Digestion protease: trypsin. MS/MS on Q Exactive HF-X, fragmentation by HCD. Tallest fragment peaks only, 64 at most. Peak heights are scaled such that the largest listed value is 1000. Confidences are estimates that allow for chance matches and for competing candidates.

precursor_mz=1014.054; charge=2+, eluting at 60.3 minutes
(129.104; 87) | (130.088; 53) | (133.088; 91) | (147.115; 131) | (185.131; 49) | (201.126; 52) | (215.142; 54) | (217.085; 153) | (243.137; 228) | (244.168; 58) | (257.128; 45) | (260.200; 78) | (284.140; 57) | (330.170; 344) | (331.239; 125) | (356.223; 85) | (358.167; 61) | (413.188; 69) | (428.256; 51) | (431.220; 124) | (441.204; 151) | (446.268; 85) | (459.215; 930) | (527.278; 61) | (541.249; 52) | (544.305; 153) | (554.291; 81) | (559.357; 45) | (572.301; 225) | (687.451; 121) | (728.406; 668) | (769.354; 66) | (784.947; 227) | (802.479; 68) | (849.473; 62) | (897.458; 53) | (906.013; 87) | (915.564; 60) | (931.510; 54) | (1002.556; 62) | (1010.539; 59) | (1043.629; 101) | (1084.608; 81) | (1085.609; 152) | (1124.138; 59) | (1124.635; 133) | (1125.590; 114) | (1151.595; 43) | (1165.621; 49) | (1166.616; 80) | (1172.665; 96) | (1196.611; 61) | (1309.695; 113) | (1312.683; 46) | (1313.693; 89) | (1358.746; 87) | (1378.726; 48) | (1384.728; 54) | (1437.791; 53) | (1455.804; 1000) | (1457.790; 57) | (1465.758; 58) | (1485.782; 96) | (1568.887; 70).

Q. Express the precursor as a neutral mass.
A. Result 2026.093 Da; calc: (m/z − 1.00728) × 2.

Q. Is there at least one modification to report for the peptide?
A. No, none to report.

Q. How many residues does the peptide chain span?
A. A total of 17 residues.

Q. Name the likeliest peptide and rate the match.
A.
1) TDIELPWEQLDKIDALK (99%)

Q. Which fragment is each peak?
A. y(1)-H2O at 129.104; y(1)-NH3 at 130.088; y(1) at 147.115; internal AL at 185.131; internal IE-CO at 215.142; b(2) at 217.085; internal IE at 243.137; y(2) at 260.200; b(3) at 330.170; y(3) at 331.239; internal IEL at 356.223; internal DIE at 358.167; internal PWE at 413.188; y(4)-H2O at 428.256; a(4) at 431.220; b(4)-H2O at 441.204; y(4) at 446.268; b(4) at 459.215; internal PWEQ at 541.249; a(5) at 544.305; b(5)-H2O at 554.291; y(5) at 559.357; b(5) at 572.301; y(6) at 687.451; y(12)^2+ at 728.406; y(13)^2+ at 784.947; y(7) at 802.479; y(14)^2+ at 849.473; y(15)^2+ at 906.013; y(8) at 915.564; y(9) at 1043.629; y(10) at 1172.665; y(11) at 1358.746; y(12)-H2O at 1437.791; y(12) at 1455.804; y(13) at 1568.887

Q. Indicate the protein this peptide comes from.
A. S-adenosylmethionine synthase (metK, A0AAW8RH45, Carnobacterium divergens), residues 375 to 391.

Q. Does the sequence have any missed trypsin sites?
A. 1 found, after K12.